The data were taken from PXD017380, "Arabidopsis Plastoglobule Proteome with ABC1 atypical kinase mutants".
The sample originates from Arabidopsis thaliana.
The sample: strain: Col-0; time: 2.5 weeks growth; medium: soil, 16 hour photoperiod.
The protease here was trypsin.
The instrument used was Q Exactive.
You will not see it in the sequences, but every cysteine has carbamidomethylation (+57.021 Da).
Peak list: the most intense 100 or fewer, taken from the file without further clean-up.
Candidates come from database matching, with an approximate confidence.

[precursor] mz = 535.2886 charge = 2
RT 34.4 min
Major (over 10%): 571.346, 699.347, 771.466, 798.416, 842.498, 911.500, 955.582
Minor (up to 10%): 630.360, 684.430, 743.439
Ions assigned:
- y5+, 699.347
- y6+, 798.416
- y7+, 911.500
Possible peptides: {"ASIVYFDVR": "good"}
Chemical formula: C50H76N12O14; Bond coverage: 3 of 8; Measured neutral mass: 1068.563 Da; Order not shown by the fragments: A1-S2, Y5-R9